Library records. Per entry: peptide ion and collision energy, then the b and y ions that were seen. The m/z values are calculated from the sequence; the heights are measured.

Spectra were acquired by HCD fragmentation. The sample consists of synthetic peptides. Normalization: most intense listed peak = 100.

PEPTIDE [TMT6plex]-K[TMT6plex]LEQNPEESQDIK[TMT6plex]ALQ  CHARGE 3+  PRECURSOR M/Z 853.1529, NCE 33
<mz>147.076</mz><i>14</i> (y1)
<mz>260.160</mz><i>7</i> (y2)
<mz>294.218</mz><i>6</i> (b1(2+))
<mz>331.198</mz><i>1</i> (y3)
<mz>350.760</mz><i>5</i> (b2(2+))
<mz>415.281</mz><i>30</i> (b3(2+))
<mz>479.310</mz><i>31</i> (b4(2+))
<mz>536.332</mz><i>100</i> (b5(2+))
<mz>584.858</mz><i>13</i> (b6(2+))
<mz>587.428</mz><i>8</i> (b1)
<mz>649.379</mz><i>60</i> (b7(2+))
<mz>688.456</mz><i>32</i> (y4)
<mz>700.512</mz><i>5</i> (b2)
<mz>713.901</mz><i>64</i> (b8(2+))
<mz>743.901</mz><i>12</i> (y11(2+))
<mz>757.417</mz><i>22</i> (b9(2+))
<mz>801.540</mz><i>29</i> (y5)
<mz>821.446</mz><i>12</i> (b10(2+))
<mz>829.555</mz><i>9</i> (b3)
<mz>878.960</mz><i>41</i> (b11(2+))
<mz>916.567</mz><i>23</i> (y6)
<mz>935.502</mz><i>7</i> (b12(2+))
<mz>957.613</mz><i>12</i> (b4)
<mz>1044.625</mz><i>12</i> (y7)
<mz>1071.656</mz><i>30</i> (b5)
<mz>1114.130</mz><i>4</i> (b13(2+))
<mz>1131.657</mz><i>24</i> (y8)
<mz>1149.649</mz><i>4</i> (b14(2+))
<mz>1206.191</mz><i>2</i> (b15(2+))
<mz>1260.700</mz><i>12</i> (y9)
<mz>1297.752</mz><i>2</i> (b7)
<mz>1389.742</mz><i>3</i> (y10)
<mz>1486.795</mz><i>8</i> (y11)

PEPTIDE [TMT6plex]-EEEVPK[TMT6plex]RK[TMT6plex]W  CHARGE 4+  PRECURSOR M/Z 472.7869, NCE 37
<mz>205.097</mz><i>4</i> (y1)
<mz>359.213</mz><i>13</i> (b1)
<mz>359.732</mz><i>3</i> (y3(2+))
<mz>391.594</mz><i>5</i> (y5(3+))
<mz>424.617</mz><i>68</i> (y6(3+))
<mz>442.931</mz><i>3</i> (b7(3+))
<mz>467.631</mz><i>16</i> (y7(3+))
<mz>488.255</mz><i>43</i> (b2)
<mz>510.645</mz><i>14</i> (y8(3+))
<mz>562.355</mz><i>14</i> (y2)
<mz>585.842</mz><i>7</i> (b6(2+))
<mz>586.887</mz><i>7</i> (y5(2+))
<mz>617.298</mz><i>100</i> (b3)
<mz>636.421</mz><i>2</i> (y6(2+))
<mz>663.893</mz><i>3</i> (b7(2+))
<mz>700.943</mz><i>3</i> (y7(2+))
<mz>716.366</mz><i>14</i> (b4)
<mz>765.464</mz><i>6</i> (y8(2+))

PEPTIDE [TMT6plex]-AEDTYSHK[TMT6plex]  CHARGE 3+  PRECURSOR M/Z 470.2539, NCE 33
<mz>257.171</mz><i>88</i> (y2(2+))
<mz>300.687</mz><i>59</i> (y3(2+))
<mz>376.276</mz><i>100</i> (y1)
<mz>382.219</mz><i>8</i> (y4(2+))
<mz>430.250</mz><i>14</i> (b2)
<mz>432.742</mz><i>29</i> (y5(2+))
<mz>513.335</mz><i>59</i> (y2)
<mz>517.243</mz><i>5</i> (b7(2+))
<mz>545.277</mz><i>67</i> (b3)
<mz>600.367</mz><i>54</i> (y3)
<mz>646.325</mz><i>82</i> (b4)
<mz>809.388</mz><i>38</i> (b5)
<mz>896.420</mz><i>26</i> (b6)

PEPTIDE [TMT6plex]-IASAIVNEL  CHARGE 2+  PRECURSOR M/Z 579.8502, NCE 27
<mz>132.102</mz><i>3</i> (y1)
<mz>261.145</mz><i>7</i> (y2)
<mz>375.187</mz><i>13</i> (y3)
<mz>414.291</mz><i>2</i> (b2)
<mz>474.256</mz><i>4</i> (y4)
<mz>501.323</mz><i>3</i> (b3)
<mz>572.361</mz><i>33</i> (b4)
<mz>685.445</mz><i>100</i> (b5)
<mz>784.513</mz><i>65</i> (b6)
<mz>898.556</mz><i>23</i> (b7)
<mz>1027.599</mz><i>6</i> (b8)

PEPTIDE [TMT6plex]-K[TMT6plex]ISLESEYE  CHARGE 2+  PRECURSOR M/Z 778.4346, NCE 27
<mz>148.060</mz><i>4</i> (y1)
<mz>311.124</mz><i>22</i> (y2)
<mz>450.818</mz><i>9</i> (b4(2+))
<mz>515.339</mz><i>32</i> (b5(2+))
<mz>527.198</mz><i>1</i> (y4)
<mz>558.855</mz><i>19</i> (b6(2+))
<mz>587.428</mz><i>6</i> (b1)
<mz>623.376</mz><i>100</i> (b7(2+))
<mz>700.512</mz><i>4</i> (b2)
<mz>704.908</mz><i>46</i> (b8(2+))
<mz>787.544</mz><i>3</i> (b3)
<mz>900.628</mz><i>2</i> (b4)
<mz>1029.671</mz><i>4</i> (b5)
<mz>1116.703</mz><i>3</i> (b6)
<mz>1245.745</mz><i>6</i> (b7)

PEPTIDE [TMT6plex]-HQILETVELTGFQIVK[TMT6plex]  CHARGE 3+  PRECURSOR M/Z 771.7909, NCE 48
<mz>248.147</mz><i>37</i> (b2(2+))
<mz>304.690</mz><i>54</i> (b3(2+))
<mz>361.232</mz><i>28</i> (b4(2+))
<mz>367.229</mz><i>55</i> (b1)
<mz>376.276</mz><i>73</i> (y1)
<mz>425.753</mz><i>30</i> (b5(2+))
<mz>475.344</mz><i>77</i> (y2)
<mz>476.277</mz><i>13</i> (b6(2+))
<mz>495.288</mz><i>100</i> (b2)
<mz>588.428</mz><i>28</i> (y3)
<mz>590.332</mz><i>4</i> (b8(2+))
<mz>608.372</mz><i>82</i> (b3)
<mz>716.487</mz><i>8</i> (y4)
<mz>721.456</mz><i>35</i> (b4)
<mz>850.498</mz><i>30</i> (b5)
<mz>920.577</mz><i>4</i> (y6)
<mz>951.546</mz><i>16</i> (b6)
<mz>1050.615</mz><i>5</i> (b7)
<mz>1179.657</mz><i>8</i> (b8)

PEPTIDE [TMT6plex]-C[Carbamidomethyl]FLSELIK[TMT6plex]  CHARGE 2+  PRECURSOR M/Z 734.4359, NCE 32
<mz>376.276</mz><i>100</i> (y1)
<mz>390.201</mz><i>64</i> (b1)
<mz>489.360</mz><i>43</i> (y2)
<mz>537.269</mz><i>47</i> (b2)
<mz>602.444</mz><i>41</i> (y3)
<mz>650.353</mz><i>54</i> (b3)
<mz>731.486</mz><i>23</i> (y4)
<mz>737.385</mz><i>24</i> (b4)
<mz>818.518</mz><i>68</i> (y5)
<mz>866.428</mz><i>55</i> (b5)
<mz>931.603</mz><i>35</i> (y6)
<mz>979.512</mz><i>57</i> (b6)
<mz>1078.671</mz><i>40</i> (y7)
<mz>1092.596</mz><i>47</i> (b7)

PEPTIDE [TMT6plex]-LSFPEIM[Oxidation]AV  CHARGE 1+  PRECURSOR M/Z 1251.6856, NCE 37
<mz>189.123</mz><i>1</i> (y2)
<mz>336.159</mz><i>4</i> (y3)
<mz>343.254</mz><i>49</i> (b1)
<mz>430.286</mz><i>100</i> (b2)
<mz>449.243</mz><i>2</i> (y4)
<mz>577.355</mz><i>62</i> (b3)
<mz>674.407</mz><i>5</i> (b4)
<mz>675.338</mz><i>3</i> (y6)
<mz>803.450</mz><i>50</i> (b5)
<mz>916.534</mz><i>14</i> (b6)
<mz>1063.570</mz><i>1</i> (b7)

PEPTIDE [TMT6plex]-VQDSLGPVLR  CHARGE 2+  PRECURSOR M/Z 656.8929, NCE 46
<mz>175.119</mz><i>100</i> (y1)
<mz>271.176</mz><i>35</i> (y5(2+))
<mz>288.203</mz><i>13</i> (y2)
<mz>329.239</mz><i>45</i> (b1)
<mz>387.271</mz><i>2</i> (y3)
<mz>457.297</mz><i>21</i> (b2)
<mz>484.324</mz><i>13</i> (y4)
<mz>541.346</mz><i>18</i> (y5)
<mz>572.324</mz><i>86</i> (b3)
<mz>654.430</mz><i>9</i> (y6)
<mz>659.356</mz><i>68</i> (b4)
<mz>741.462</mz><i>68</i> (y7)
<mz>772.440</mz><i>24</i> (b5)
<mz>829.462</mz><i>75</i> (b6)
<mz>856.489</mz><i>6</i> (y8)
<mz>926.514</mz><i>3</i> (b7)
<mz>984.547</mz><i>8</i> (y9)
<mz>1025.583</mz><i>2</i> (b8)

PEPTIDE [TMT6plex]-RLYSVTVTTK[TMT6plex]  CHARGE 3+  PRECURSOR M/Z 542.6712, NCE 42
<mz>193.639</mz><i>16</i> (b1(2+))
<mz>239.165</mz><i>2</i> (y2(2+))
<mz>250.181</mz><i>5</i> (b2(2+))
<mz>289.689</mz><i>1</i> (y3(2+))
<mz>331.713</mz><i>8</i> (b3(2+))
<mz>375.229</mz><i>45</i> (b4(2+))
<mz>376.276</mz><i>76</i> (y1)
<mz>386.271</mz><i>12</i> (b1)
<mz>389.747</mz><i>1</i> (y5(2+))
<mz>424.763</mz><i>23</i> (b5(2+))
<mz>439.281</mz><i>5</i> (y6(2+))
<mz>475.287</mz><i>44</i> (b6(2+))
<mz>477.323</mz><i>80</i> (y2)
<mz>499.355</mz><i>3</i> (b2)
<mz>524.821</mz><i>10</i> (b7(2+))
<mz>575.345</mz><i>3</i> (b8(2+))
<mz>578.371</mz><i>100</i> (y3)
<mz>625.869</mz><i>1</i> (b9(2+))
<mz>662.419</mz><i>3</i> (b3)
<mz>677.440</mz><i>23</i> (y4)
<mz>749.451</mz><i>12</i> (b4)
<mz>778.487</mz><i>13</i> (y5)
<mz>848.519</mz><i>7</i> (b5)
<mz>877.556</mz><i>3</i> (y6)
<mz>949.567</mz><i>10</i> (b6)
<mz>1048.635</mz><i>2</i> (b7)

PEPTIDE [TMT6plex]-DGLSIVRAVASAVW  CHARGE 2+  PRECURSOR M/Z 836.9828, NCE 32
<mz>205.097</mz><i>11</i> (y1)
<mz>304.166</mz><i>8</i> (y2)
<mz>345.197</mz><i>18</i> (b1)
<mz>402.219</mz><i>3</i> (b2)
<mz>485.798</mz><i>3</i> (b7(2+))
<mz>515.303</mz><i>7</i> (b3)
<mz>521.316</mz><i>3</i> (b8(2+))
<mz>570.851</mz><i>5</i> (b9(2+))
<mz>602.335</mz><i>3</i> (b4)
<mz>606.369</mz><i>8</i> (b10(2+))
<mz>649.885</mz><i>13</i> (b11(2+))
<mz>685.404</mz><i>63</i> (b12(2+))
<mz>715.419</mz><i>5</i> (b5)
<mz>734.938</mz><i>100</i> (b13(2+))
<mz>814.487</mz><i>5</i> (b6)
<mz>859.478</mz><i>3</i> (y8)
<mz>958.547</mz><i>2</i> (y9)
<mz>1071.631</mz><i>1</i> (y10)
<mz>1140.694</mz><i>2</i> (b9)
<mz>1158.663</mz><i>5</i> (y11)
<mz>1328.769</mz><i>8</i> (y13)
<mz>1369.800</mz><i>2</i> (b12)
<mz>1468.869</mz><i>1</i> (b13)

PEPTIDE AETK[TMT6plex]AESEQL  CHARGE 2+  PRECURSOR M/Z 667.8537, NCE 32
<mz>132.102</mz><i>7</i> (y1)
<mz>201.087</mz><i>40</i> (b2)
<mz>260.160</mz><i>46</i> (y2)
<mz>430.240</mz><i>19</i> (b6(2+))
<mz>473.756</mz><i>10</i> (b7(2+))
<mz>538.277</mz><i>29</i> (b8(2+))
<mz>602.306</mz><i>21</i> (b9(2+))
<mz>659.393</mz><i>59</i> (b4)
<mz>730.430</mz><i>28</i> (b5)
<mz>859.472</mz><i>100</i> (b6)
<mz>946.504</mz><i>29</i> (b7)
<mz>1075.547</mz><i>55</i> (b8)

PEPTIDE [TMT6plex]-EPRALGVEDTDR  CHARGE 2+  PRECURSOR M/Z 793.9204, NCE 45
<mz>175.119</mz><i>100</i> (y1)
<mz>290.146</mz><i>5</i> (y2)
<mz>359.213</mz><i>39</i> (b1)
<mz>391.194</mz><i>43</i> (y3)
<mz>456.266</mz><i>2</i> (b2)
<mz>506.221</mz><i>9</i> (y4)
<mz>541.314</mz><i>2</i> (b8(2+))
<mz>566.291</mz><i>2</i> (y10(2+))
<mz>598.827</mz><i>5</i> (b9(2+))
<mz>612.367</mz><i>5</i> (b3)
<mz>614.818</mz><i>7</i> (y11(2+))
<mz>635.263</mz><i>2</i> (y5)
<mz>706.865</mz><i>2</i> (b11(2+))
<mz>734.332</mz><i>1</i> (y6)
<mz>791.353</mz><i>9</i> (y7)
<mz>904.437</mz><i>6</i> (y8)
<mz>975.474</mz><i>8</i> (y9)
<mz>1081.620</mz><i>2</i> (b8)
<mz>1196.647</mz><i>6</i> (b9)